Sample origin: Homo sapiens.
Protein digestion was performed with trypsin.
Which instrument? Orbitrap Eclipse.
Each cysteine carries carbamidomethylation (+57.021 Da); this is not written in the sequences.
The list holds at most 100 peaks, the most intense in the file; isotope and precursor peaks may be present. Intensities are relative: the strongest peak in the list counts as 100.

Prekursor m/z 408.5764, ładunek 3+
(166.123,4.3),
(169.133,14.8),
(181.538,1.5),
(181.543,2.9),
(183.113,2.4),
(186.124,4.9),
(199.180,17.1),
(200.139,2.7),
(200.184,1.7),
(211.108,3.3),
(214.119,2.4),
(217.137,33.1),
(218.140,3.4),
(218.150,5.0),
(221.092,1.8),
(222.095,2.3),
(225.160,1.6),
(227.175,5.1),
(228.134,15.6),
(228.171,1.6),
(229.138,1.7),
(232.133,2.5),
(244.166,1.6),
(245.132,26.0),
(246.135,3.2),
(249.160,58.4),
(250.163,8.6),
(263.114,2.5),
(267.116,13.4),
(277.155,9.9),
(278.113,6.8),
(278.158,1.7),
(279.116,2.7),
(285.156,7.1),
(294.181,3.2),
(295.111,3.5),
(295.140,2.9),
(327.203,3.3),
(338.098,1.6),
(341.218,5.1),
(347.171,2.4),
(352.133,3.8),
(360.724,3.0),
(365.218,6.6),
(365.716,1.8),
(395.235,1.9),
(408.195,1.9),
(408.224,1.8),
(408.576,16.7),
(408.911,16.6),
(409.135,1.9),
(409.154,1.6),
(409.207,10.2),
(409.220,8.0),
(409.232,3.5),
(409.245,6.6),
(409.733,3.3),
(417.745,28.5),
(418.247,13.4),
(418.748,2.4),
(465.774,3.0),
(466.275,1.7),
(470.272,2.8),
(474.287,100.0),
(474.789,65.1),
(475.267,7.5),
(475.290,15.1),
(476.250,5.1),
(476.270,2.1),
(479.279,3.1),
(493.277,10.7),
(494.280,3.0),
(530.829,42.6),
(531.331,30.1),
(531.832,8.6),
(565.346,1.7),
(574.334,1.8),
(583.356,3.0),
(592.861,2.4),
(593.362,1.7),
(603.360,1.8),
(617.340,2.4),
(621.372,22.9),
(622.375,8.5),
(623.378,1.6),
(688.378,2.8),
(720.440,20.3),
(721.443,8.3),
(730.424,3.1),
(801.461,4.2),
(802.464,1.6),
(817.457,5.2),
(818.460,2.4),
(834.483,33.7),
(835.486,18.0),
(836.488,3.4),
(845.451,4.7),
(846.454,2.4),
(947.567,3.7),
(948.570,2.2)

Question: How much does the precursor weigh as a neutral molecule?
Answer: 1222.707 Da, where the mass equals 3 times (m/z − 1.00728).

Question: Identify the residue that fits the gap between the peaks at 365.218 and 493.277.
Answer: Measured gap 128.059 versus residue mass 128.059: a match to glutamine (Q).

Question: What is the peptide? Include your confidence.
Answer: YIINVKQFAK - 99%

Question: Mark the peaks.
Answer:
y8++ 474.287
y8++ 13C 474.789
a2 249.160
y9++ 530.829
y7 834.483
y9++ 13C 531.331
y7++ 417.745
y5 621.372
y6 720.440
y7 13C 835.486
int. II-CO 199.180
precursor+++ 408.576
precursor+++ 13C 408.911
int. IN 228.134
y8++ 13C2 475.290
y7++ 13C 418.247
y4 493.277
b2 277.155
a2 13C 250.163
y9++ 13C2 531.832
y5 13C 622.375
y6 13C 721.443
y4-H2O 475.267
y3 365.218
y7-NH3 817.457
int. IIN 341.218
int. II 227.175
y4-NH3 476.250
y2 218.150
int. NV-CO 186.124
y8 947.567
y7 13C2 836.488
int. INV 327.203
y8-NH3++ 465.774
y4 13C 494.280
y6++ 360.724
int. NVKQ 470.272
y2-H2O 200.139
y3++ 183.113
y7++ 13C2 418.748
y7-NH3 13C 818.460
int. NV 214.119
int. QFA 347.171
y8 13C 948.570
y4-H2O 13C 476.270
b2 13C 278.158
int. II-CO 13C 200.184
int. IN 13C 229.138
y8-NH3++ 13C 466.275
int. VK 228.171
y5 13C2 623.378

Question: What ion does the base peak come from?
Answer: m/z 474.287, ion y8++, the last 8 residues (INVKQFAK), charge 2+.

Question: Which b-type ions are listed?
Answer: b2.

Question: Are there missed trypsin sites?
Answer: Number missed: 1, directly after K6.